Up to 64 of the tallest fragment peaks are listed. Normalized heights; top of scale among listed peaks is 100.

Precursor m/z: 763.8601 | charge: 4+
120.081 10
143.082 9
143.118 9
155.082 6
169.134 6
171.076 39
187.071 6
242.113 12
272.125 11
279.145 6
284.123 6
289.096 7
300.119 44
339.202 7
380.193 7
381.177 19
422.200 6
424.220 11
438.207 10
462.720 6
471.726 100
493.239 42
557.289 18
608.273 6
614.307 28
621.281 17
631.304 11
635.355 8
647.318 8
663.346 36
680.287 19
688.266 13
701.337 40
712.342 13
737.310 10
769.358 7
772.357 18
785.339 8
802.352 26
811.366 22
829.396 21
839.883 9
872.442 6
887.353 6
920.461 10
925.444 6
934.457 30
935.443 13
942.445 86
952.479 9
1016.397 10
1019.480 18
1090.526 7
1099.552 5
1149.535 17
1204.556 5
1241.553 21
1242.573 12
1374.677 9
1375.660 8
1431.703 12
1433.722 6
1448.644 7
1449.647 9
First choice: GLP(ox)GPPGAPGPQGFQGPPGEP(ox)GEP(ox)GASGPMGPR (20%) or GLPGPP(ox)GAPGPQGFQGPPGEP(ox)GEP(ox)GASGPMGPR (20%)
Same sequence; the site is what is uncertain.
Precursor neutral mass: 3051.411 Da
Ion assignments under the best match:
120.081 10 immonium F
143.082 9 internal-P(ox)G-CO
143.118 9 a(2)
155.082 6 internal-GP
169.134 6 n/a
171.076 39 internal-P(ox)G
187.071 6 internal-GE
242.113 12 internal-P(ox)GA
272.125 11 n/a
279.145 6 y(5)²⁺
284.123 6 internal-PGE
289.096 7 n/a
300.119 44 internal-GEP(ox)
339.202 7 n/a
380.193 7 internal-PGPQ
381.177 19 internal-PPGE
422.200 6 internal-P(ox)GPPG
424.220 11 n/a
438.207 10 n/a
462.720 6 y(10)-H2O²⁺
471.726 100 y(10)²⁺
493.239 42 internal-P(ox)GPPGA
557.289 18 y(5)
608.273 6 n/a
614.307 28 y(6)
621.281 17 y(13)²⁺
631.304 11 n/a
635.355 8 a(8)
647.318 8 n/a
663.346 36 b(8)
680.287 19 n/a
688.266 13 n/a
701.337 40 y(7)
712.342 13 n/a
737.310 10 n/a
769.358 7 n/a
772.357 18 n/a
785.339 8 n/a
802.352 26 n/a
811.366 22 y(17)²⁺
829.396 21 y(9)
839.883 9 y(18)²⁺
872.442 6 n/a
887.353 6 n/a
920.461 10 n/a
925.444 6 n/a
934.457 30 n/a
935.443 13 n/a
942.445 86 y(10)
952.479 9 n/a
1016.397 10 n/a
1019.480 18 n/a
1090.526 7 n/a
1099.552 5 b(13)
1149.535 17 n/a
1204.556 5 n/a
1241.553 21 y(13)
1242.573 12 n/a
1374.677 9 b(15)
1375.660 8 n/a
1431.703 12 b(16)
1433.722 6 n/a
1448.644 7 n/a
1449.647 9 n/a

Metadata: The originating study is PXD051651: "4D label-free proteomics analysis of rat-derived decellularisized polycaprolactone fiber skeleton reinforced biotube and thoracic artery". Species sampled: Rattus norvegicus. Sample details: material: decellularized polycaprolactone fiber reinforced biotube. Digestion was done with trypsin. Acquired on Orbitrap Fusion with HCD.